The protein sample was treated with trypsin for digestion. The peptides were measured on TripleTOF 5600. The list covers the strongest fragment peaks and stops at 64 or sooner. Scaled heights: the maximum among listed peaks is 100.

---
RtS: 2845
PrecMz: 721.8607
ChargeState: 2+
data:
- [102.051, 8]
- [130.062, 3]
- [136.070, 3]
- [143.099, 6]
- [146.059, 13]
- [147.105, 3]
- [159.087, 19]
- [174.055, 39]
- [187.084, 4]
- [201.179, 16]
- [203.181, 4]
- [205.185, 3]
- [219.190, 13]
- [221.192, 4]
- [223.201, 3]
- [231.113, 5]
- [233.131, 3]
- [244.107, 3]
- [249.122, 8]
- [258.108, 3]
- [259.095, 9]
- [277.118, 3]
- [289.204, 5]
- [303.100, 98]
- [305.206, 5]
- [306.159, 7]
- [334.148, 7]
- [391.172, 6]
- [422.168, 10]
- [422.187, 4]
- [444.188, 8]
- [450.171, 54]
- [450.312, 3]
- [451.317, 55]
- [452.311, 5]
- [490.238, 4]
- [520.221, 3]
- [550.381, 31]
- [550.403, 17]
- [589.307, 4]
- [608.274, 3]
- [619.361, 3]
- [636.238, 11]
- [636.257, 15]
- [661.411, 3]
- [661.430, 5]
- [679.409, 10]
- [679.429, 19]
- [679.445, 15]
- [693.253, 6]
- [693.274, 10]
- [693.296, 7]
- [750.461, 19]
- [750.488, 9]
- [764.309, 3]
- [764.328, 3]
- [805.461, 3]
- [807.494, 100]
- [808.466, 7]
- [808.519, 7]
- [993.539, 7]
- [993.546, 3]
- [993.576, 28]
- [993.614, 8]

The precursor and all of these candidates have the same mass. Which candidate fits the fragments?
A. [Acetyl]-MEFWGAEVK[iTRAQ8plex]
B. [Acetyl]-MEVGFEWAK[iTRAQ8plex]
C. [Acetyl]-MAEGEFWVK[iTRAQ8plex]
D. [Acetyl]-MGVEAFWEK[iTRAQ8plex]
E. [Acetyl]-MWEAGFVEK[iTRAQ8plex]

A. b and y ion matches: 11 for A, 2 for B, 2 for C, 1 for D and 3 for E.

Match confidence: 99%
Matched peaks:
ion	m/z
internal WG	244.11
internal EF-CO	249.12
internal GAE	258.11
internal EF	277.12
b2	303.10
a3	422.17
internal WGAE	444.19
b3	450.17
y1	451.32
internal EFWG	520.22
y2	550.38
b4	636.26
y3-H2O	661.41
y3	679.43
b5	693.27
y4	750.46
b6	764.31
y5	807.49
y6	993.58